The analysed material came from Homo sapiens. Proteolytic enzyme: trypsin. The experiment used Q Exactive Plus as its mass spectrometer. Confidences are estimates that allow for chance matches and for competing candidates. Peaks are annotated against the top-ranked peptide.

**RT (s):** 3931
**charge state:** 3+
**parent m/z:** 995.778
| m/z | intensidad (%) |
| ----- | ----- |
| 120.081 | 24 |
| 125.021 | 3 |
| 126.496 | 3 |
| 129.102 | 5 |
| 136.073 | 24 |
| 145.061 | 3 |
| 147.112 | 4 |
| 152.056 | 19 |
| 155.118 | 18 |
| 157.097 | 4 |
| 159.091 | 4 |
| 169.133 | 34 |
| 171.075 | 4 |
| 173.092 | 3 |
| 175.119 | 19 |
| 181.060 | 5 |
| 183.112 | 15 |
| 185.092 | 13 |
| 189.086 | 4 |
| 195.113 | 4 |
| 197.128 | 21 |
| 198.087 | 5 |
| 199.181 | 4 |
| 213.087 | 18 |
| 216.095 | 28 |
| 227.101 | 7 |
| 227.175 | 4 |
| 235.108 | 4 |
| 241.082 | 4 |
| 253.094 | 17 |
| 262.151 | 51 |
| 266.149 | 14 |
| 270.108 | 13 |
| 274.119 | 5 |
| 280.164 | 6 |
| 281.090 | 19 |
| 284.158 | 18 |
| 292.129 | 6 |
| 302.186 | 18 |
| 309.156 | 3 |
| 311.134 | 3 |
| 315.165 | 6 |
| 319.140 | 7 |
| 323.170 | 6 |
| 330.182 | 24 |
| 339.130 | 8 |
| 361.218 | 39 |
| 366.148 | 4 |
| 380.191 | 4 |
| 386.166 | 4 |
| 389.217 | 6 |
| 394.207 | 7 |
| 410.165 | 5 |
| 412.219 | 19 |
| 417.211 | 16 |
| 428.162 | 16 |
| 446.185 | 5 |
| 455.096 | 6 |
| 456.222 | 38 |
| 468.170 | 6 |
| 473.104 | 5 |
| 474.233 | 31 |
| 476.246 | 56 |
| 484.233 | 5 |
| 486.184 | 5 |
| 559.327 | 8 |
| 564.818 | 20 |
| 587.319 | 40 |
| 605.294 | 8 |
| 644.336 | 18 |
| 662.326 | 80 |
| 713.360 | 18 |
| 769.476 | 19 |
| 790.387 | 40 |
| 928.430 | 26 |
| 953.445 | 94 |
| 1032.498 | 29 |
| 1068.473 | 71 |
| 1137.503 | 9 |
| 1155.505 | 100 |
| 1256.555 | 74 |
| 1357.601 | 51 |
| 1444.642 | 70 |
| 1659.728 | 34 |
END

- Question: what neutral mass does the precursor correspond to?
  2984.312 Da, obtained as 3 × (m/z − 1.00728).

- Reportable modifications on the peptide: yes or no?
  Yes. Reportable: phosphorylation on S1.

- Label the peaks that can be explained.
  y1 +R 175.119 | y2 +S 262.151 | y3 +V 361.218 | y4 +D 476.246 | y5 +W 662.326 | y6 +Q 790.387 | y7 +Y 953.445 | y8 +D 1068.473 | y9 +S 1155.505 | y10 +T 1256.555 | y11 +T 1357.601 | y12 +S 1444.642 | y14 +SQ 1659.728 | y16(2+) +PV 928.430 | b2 +S[+79.9663]I 281.090 | b3 +F 428.162 | y9-18 1137.503 | b2-98 183.112 | b3-98 330.182 | b4-98 417.211 | b5-98 474.233 | b6-98 587.319 | b7-98 644.336 | b11-98 1032.498 | a2 253.094 | SG internal 145.061 | PV-28 internal 169.133 | ST-18 internal 171.075 | TA internal 173.092 | ST internal 189.086 | PV internal 197.128 | EP internal 227.101 | FS internal 235.108 | PVS-18 internal 266.149 | PVS internal 284.158 | YQ internal 292.129 | VSQ internal 315.165 | PVSQ internal 412.219 | imm(F) 120.081 | imm(W) 159.091

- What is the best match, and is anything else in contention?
  S[+79.9663]IFSGIGSTAEPVSQSTTSDYQWDVSR
P(correct): 98%

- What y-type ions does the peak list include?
  y1, y2, y3, y4, y5, y6, y7, y8, y9, y10, y11, y12, y14 and y16.

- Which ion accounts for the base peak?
  The signal at m/z 1155.505 corresponds to y9, namely the last 9 residues (SDYQWDVSR), charge 1+.

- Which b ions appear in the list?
  b2 and b3.

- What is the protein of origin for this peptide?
  Protein LYRIC (MTDH, Q86UE4), residues 344 to 370.